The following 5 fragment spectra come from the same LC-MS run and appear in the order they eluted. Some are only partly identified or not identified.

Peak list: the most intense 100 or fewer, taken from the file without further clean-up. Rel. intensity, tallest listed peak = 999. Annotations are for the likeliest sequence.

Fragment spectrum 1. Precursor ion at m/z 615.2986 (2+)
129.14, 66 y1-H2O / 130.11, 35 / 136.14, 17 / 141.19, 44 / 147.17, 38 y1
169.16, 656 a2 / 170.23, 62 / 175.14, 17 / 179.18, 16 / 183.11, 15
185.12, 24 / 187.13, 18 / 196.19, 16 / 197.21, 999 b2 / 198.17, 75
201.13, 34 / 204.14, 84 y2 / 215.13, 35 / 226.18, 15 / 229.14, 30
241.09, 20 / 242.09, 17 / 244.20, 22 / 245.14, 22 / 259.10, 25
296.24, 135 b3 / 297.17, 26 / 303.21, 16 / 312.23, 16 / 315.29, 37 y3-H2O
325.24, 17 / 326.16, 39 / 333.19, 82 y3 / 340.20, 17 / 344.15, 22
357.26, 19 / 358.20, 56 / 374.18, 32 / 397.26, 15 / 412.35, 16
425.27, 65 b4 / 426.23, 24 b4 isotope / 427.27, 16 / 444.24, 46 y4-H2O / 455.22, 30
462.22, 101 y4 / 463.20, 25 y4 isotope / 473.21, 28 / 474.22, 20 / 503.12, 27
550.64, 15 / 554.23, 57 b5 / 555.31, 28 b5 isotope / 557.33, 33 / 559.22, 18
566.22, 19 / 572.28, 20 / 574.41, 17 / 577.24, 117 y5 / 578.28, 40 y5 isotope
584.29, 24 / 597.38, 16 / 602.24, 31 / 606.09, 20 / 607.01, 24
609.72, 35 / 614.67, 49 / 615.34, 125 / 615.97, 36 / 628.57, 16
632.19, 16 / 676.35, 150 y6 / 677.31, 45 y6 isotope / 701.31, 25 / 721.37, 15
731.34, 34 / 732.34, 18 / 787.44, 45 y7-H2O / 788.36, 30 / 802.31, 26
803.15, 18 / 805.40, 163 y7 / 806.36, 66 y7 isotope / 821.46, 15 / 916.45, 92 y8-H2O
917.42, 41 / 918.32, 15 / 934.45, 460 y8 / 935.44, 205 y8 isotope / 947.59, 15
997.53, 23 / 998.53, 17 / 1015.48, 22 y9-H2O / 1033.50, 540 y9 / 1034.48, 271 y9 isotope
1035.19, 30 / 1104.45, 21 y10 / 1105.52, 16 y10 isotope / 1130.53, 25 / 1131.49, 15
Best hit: (+26)-VAVEEVDEEGK (confidence 0.85)

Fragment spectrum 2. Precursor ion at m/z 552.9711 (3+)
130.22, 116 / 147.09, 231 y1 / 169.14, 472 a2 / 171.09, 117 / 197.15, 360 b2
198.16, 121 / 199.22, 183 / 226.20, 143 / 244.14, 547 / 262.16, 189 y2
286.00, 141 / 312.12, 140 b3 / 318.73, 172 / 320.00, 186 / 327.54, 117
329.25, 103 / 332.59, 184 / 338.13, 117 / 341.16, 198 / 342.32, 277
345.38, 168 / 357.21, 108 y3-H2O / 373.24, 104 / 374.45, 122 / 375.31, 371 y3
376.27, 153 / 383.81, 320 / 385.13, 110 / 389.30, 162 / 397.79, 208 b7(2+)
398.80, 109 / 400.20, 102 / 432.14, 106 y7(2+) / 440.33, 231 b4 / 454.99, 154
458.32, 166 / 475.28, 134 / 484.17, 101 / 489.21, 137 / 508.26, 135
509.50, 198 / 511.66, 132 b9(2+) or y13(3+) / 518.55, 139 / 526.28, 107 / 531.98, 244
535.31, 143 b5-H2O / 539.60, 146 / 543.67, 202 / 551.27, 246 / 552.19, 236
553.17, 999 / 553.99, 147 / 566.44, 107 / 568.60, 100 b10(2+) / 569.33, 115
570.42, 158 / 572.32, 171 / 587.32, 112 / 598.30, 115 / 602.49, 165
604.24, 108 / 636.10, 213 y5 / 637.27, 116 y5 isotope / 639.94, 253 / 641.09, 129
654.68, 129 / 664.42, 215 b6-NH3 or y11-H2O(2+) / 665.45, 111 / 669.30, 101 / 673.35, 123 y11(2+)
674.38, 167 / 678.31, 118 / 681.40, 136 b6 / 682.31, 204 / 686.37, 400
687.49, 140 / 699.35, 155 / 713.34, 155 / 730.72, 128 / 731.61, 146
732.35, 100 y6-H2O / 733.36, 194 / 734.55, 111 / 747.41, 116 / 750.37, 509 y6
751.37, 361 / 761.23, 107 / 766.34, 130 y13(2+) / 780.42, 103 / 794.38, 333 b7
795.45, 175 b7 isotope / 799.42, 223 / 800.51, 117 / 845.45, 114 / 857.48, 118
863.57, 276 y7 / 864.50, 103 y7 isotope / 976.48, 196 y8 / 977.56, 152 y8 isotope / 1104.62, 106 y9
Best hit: (+26)-VADKIQLINNM(ox)LDK (confidence 0.80)

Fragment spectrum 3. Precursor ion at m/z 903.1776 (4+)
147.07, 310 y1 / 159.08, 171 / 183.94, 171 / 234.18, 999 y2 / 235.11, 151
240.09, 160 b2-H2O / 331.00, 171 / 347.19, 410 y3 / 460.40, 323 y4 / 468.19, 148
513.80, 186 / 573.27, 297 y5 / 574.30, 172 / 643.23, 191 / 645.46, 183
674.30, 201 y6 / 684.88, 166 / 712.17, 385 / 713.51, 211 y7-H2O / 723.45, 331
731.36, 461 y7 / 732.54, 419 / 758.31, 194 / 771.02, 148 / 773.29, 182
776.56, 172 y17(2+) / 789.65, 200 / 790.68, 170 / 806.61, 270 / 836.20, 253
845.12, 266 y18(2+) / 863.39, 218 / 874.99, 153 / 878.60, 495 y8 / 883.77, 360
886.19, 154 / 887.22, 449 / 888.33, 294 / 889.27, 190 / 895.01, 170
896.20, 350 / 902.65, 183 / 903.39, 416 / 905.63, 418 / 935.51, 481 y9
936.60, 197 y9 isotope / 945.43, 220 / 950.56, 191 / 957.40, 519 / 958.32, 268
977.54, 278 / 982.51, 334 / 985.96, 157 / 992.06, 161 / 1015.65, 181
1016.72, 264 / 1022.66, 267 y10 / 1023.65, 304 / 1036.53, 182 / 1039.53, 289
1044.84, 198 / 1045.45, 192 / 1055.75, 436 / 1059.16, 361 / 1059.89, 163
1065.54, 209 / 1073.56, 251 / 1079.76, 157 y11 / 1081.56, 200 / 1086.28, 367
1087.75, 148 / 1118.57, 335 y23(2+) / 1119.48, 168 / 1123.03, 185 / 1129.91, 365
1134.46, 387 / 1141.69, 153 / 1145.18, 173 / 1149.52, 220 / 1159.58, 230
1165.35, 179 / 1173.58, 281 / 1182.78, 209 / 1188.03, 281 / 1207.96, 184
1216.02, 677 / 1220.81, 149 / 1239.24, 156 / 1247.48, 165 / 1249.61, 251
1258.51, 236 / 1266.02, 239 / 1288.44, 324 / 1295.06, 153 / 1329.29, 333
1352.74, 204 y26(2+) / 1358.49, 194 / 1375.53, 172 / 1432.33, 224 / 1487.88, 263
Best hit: KESESC(nem)DC(nem)LQGFQLTHSLGGGTGSGM(ox)GTLLISK at M+2 (confidence 0.95)

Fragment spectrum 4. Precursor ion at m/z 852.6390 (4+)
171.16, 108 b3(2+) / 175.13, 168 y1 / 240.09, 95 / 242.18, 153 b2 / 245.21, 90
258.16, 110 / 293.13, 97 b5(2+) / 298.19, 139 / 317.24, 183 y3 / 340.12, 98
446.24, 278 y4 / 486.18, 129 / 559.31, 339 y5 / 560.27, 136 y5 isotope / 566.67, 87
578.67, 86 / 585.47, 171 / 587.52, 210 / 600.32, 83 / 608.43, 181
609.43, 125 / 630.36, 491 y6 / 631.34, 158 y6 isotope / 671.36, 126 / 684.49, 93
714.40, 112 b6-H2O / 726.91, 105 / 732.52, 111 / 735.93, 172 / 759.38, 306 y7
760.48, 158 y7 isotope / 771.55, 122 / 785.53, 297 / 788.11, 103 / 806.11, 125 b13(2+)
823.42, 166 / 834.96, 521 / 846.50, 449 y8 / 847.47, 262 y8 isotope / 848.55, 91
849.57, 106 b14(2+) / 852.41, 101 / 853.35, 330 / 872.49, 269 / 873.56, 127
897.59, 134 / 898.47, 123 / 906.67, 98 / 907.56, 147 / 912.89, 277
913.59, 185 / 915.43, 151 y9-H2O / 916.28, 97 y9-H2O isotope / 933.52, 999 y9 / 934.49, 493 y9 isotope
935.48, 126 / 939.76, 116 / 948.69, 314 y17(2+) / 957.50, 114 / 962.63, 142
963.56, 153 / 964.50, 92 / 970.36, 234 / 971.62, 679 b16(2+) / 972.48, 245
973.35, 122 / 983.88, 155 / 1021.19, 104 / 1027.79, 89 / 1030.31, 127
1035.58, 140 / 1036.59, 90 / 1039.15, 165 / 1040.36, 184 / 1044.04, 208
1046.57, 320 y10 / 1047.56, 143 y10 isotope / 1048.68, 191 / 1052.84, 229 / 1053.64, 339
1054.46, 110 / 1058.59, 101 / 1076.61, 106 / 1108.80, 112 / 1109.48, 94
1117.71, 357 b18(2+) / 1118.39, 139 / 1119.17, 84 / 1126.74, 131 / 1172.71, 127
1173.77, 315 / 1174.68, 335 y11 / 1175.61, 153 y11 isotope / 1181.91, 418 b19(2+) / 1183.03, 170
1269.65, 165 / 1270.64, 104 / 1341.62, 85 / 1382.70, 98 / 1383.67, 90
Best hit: (ac)-AKVDEFPLC(nem)GHM(ox)VSDEYEQLSSEALEAAR (confidence 0.90)

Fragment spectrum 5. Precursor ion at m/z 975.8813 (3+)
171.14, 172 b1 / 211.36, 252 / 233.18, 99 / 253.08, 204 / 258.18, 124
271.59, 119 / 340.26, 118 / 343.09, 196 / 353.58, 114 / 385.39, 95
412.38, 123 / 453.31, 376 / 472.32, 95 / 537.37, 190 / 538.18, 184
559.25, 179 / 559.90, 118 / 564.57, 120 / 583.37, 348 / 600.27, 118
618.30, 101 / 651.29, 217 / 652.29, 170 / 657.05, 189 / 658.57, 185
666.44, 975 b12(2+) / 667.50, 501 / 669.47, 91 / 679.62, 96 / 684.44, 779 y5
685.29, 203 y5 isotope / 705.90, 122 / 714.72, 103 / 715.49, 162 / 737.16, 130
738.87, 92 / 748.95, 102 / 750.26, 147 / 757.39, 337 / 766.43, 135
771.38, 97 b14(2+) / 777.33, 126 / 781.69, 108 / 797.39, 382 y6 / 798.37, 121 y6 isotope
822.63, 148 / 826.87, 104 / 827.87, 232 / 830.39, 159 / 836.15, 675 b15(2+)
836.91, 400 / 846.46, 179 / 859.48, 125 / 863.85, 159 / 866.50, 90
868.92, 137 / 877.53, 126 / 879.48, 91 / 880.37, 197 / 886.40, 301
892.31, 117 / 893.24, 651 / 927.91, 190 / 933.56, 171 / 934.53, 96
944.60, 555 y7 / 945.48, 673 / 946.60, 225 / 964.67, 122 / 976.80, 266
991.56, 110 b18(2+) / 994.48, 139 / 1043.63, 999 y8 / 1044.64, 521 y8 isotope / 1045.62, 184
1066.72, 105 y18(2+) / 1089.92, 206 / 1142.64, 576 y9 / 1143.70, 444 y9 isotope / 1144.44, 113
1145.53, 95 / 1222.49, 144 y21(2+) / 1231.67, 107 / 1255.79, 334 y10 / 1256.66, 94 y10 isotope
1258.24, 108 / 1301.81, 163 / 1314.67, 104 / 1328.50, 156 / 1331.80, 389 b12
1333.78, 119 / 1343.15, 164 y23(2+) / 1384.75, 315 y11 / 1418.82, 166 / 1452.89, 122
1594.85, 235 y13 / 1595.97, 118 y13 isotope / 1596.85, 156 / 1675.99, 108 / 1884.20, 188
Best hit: (ac)-KAQLVVIAHDVDPIELVVFLPALC(nem)R (confidence 0.80)

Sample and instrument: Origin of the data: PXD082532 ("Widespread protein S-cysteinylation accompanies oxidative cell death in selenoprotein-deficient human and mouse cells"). Species listed for the study: Homo sapiens and Mus musculus. The study asks whether disrupting selenocysteine metabolism upstream of GPX4 drives oxidative cell death, measuring protein S-cysteinylation. PSTK-knockout human HT-1080 cells and Txnrd1-knockout mouse Pfa1 cells were treated with or without buthionine sulfoximine to deplete glutathione, in the presence of liproxstatin-1, and cysteinylated, NEM-capped and unmodified cysteines were quantified in the same run. In situ TCA precipitation, lysis with NEM thiol blocking, acetone re-precipitation, in-gel trypsin digestion; C18 nanoLC 130-min gradient, Orbitrap Fusion Lumos with FAIMS (-40/-55/-70 V), DDA with HCD and ion-trap MS2. The sample: extract: in-gel tryptic digest. The sample was digested using trypsin. Acquired on Orbitrap Fusion Lumos with HCD. Fragment masses are of low resolution, good to about 0.5 m/z.